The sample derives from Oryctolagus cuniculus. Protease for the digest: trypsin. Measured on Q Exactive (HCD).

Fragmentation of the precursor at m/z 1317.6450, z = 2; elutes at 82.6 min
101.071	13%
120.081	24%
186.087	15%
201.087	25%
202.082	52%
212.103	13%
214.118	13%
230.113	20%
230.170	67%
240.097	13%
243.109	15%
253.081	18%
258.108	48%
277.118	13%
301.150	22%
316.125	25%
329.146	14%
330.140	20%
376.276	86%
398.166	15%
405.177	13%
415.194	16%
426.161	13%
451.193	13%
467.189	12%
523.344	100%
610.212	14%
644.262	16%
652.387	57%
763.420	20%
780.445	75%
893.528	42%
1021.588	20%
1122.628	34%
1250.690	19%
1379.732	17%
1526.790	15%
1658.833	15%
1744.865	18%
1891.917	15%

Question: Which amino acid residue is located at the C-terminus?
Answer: K, lysine.

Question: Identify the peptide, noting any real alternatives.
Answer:
#1 AEGANSNVFSMFEQTQIQEFK[TMT6plex] (firm, 99%)

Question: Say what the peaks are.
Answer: immonium Q (101.071), immonium F (120.081), AN internal (186.087), b2 (201.087), NS internal (202.082), NV internal (214.118), a3 (230.113), intact tag (230.170), b3-H2O (240.097), GAN internal (243.109), b3 (258.108), FE internal (277.118), a4 (301.150), NSN internal (316.125), b4 (329.146), GANS internal (330.140), y1 (376.276), FEQ internal (405.177), NSNV internal (415.194), b5-NH3 (426.161), y2 (523.344), b7 (644.262), y3 (652.387), y4-NH3 (763.420), y4 (780.445), y5 (893.528), y6 (1021.588), y7 (1122.628), y8 (1250.690), y9 (1379.732), y10 (1526.790), y12 (1744.865)

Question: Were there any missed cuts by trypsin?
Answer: None were missed.

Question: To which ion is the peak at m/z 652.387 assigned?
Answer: m/z 652.387 is due to y3, that is, the last 3 residues (EFK), charge 1+.